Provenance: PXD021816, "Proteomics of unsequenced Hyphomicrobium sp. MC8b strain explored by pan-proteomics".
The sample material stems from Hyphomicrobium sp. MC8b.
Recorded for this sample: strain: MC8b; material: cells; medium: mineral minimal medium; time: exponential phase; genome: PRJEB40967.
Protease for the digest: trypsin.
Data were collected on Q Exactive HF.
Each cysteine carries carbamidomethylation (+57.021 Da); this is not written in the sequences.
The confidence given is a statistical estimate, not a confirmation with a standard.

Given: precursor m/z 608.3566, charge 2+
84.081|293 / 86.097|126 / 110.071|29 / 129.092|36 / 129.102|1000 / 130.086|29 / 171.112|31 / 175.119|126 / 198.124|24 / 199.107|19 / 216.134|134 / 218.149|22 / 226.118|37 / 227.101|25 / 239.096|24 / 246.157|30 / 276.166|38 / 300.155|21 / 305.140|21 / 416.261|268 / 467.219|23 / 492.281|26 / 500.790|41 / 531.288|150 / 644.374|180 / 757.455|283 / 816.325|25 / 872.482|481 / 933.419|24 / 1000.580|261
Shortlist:
- SKKDLIDAVAR	0.99
Modified residues: none
Molecular formula: C52H94N16O17
Theoretical neutral mass: 1214.6983 Da
Precursor mass error: +0.3 ppm
Explained intensity: 65%
Bond coverage: 8 of 10
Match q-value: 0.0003
Observed mass: 1214.699 Da
Marked peaks: 175.12 [y1]; 246.16 [y2]; 416.26 [y4]; 531.29 [y5]; 644.37 [y6]; 757.46 [y7]; 872.48 [y8]; 1000.58 [y9]; 500.79 [y9 2+]; 216.13 [b2]; 492.28 [y9-NH3 2+]; 198.12 [b2-H2O]; 199.11 [b2-NH3]; 171.11 [internal AV]; 300.16 [internal IDA]; 84.08 [imm(K-NH3)]; 86.10 [imm(L/I)]